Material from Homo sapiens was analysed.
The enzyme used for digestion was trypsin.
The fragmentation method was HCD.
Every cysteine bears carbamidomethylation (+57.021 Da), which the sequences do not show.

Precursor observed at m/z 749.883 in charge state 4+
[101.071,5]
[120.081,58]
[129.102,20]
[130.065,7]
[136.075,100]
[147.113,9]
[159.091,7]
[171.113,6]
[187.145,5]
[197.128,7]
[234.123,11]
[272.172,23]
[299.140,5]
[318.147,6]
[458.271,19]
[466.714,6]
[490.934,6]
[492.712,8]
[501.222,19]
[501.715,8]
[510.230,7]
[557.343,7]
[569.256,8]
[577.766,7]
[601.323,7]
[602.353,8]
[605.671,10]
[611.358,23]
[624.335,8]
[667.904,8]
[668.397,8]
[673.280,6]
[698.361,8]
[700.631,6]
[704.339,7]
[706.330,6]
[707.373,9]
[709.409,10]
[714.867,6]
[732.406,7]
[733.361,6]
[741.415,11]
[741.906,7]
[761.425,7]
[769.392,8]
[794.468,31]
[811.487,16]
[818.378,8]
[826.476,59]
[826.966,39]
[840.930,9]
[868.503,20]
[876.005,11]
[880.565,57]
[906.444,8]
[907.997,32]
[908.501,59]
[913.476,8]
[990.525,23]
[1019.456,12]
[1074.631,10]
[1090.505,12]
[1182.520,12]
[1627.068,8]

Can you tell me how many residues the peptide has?
A total of 26 residues.

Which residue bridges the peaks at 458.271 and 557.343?
A gap of 99.072 fits valine (V), residue mass 99.068.

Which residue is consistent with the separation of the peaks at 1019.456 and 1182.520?
Spacing 163.064 -> tyrosine (Y), residue mass 163.063.

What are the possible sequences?
TPARDYNNSYYGLM(ox)LFGHPLLVSVPR (confidence 0.99)

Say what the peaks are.
F immonium	120.081
Y immonium	136.075
a(2)	171.113
internal-VP	197.128
y(2)	272.172
internal-GLM(ox)	318.147
y(4)	458.271
b(8)++	466.714
b(9)-H2O++	501.222
b(9)-NH3++	501.715
b(9)++	510.230
y(5)	557.343
y(11)-H2O++	602.353
y(16)+++	605.671
y(11)++	611.358
y(12)++	667.904
b(6)	704.339
b(18)+++	706.330
y(13)-H2O++	732.406
y(13)++	741.415
y(15)-CH4SO++	794.468
b(7)	818.378
y(15)++	826.476
y(16)-CH4SO++	876.005
y(8)	880.565
y(16)++	907.997
y(16)++ 13C	908.501
b(9)	1019.456
y(10)	1074.631
b(10)	1182.520